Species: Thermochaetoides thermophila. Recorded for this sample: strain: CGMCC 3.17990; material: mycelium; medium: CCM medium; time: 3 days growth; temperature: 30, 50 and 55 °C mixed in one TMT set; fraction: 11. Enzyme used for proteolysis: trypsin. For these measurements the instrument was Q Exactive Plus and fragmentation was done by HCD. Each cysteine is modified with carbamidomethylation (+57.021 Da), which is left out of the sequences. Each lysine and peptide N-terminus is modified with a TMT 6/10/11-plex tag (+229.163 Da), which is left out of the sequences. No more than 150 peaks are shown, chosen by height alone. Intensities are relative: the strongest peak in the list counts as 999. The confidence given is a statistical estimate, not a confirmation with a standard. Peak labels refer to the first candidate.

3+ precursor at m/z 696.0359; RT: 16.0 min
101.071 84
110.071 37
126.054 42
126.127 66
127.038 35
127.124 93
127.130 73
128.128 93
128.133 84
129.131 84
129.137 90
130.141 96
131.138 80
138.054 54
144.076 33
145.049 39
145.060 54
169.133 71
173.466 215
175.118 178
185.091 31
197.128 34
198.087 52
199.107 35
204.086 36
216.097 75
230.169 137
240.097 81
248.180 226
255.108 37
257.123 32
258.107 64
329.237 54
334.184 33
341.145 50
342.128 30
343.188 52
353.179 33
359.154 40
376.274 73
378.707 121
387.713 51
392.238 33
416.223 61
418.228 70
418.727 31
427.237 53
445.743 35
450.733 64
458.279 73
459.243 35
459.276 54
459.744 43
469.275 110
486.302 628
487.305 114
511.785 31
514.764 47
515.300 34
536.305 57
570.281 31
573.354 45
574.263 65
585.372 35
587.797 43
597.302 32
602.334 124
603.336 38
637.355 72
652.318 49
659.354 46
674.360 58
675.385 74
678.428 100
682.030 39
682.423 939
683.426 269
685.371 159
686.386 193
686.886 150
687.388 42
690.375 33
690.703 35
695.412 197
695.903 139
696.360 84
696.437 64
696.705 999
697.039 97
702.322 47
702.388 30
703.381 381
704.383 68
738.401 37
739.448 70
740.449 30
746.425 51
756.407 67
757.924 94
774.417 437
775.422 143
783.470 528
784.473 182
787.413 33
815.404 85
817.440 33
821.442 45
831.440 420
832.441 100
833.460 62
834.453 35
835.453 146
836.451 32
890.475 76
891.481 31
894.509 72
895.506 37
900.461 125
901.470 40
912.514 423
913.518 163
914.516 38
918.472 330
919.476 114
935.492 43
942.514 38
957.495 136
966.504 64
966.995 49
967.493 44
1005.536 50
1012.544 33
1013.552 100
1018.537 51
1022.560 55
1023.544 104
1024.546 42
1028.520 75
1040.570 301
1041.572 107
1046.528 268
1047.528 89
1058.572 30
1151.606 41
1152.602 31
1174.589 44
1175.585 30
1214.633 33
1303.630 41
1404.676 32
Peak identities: 175.118 y1, 486.302 y4, 585.372 y5, 682.423 y6, 783.470 y7, 392.238 y7^2, 912.514 y8, 1040.570 y9, 329.237 b1, 458.279 b2, 515.300 b3, 602.334 b4, 703.381 b5, 774.417 b6, 831.440 b7, 918.472 b8, 1046.528 b9, 1174.589 b10, 1303.630 b11, 1404.676 b12, 469.275 y4-NH3, 894.509 y8-H2O, 1022.560 y9-H2O, 1023.544 y9-NH3, 511.785 y9-H2O^2, 1151.606 y10-NH3, 685.371 b5-H2O, 756.407 b6-H2O, 900.461 b8-H2O, 1028.520 b9-H2O, 675.385 a5, 746.425 a6, 890.475 a8, 1018.537 a9, 145.060 internal-GS, 169.133 internal-PV-CO, 197.128 internal-PV, 198.087 internal-SQ-H2O, 199.107 internal-TP, 216.097 internal-SQ, 240.097 internal-QE-H2O, 257.123 internal-QQ, 258.107 internal-QE, 341.145 internal-QET-H2O, 359.154 internal-QET, 101.071 Q immonium, 230.169 tag ion, 126.127 reporter ion, 127.124 reporter ion, 127.130 reporter ion, 128.128 reporter ion, 128.133 reporter ion, 129.131 reporter ion, 129.137 reporter ion, 130.141 reporter ion, 131.138 reporter ion, 487.305 y4 M+1, 603.336 b4 M+1, 683.426 y6 M+1, 704.383 b5 M+1, 775.422 b6 M+1, 784.473 y7 M+1, 832.441 b7 M+1, 891.481 a8 M+1, 895.506 y8-H2O M+1, 901.470 b8-H2O M+1, 913.518 y8 M+1, 914.516 y8 M+2, 919.476 b8 M+1, 1024.546 y9-NH3 M+1, 1041.572 y9 M+1, 1047.528 b9 M+1, 1152.602 y10-NH3 M+1, 1175.585 b10 M+1
First choice: VEGSTAGSQQETPVPLTR
Conf.: 99%
Other contenders: none
PTMs: only the fixed ones
Theoretical neutral mass: 2085.0905 Da
Precursor error: -2.2 ppm
Bonds covered: 15 of 17
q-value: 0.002
Peptide ends: one end was not made by the enzyme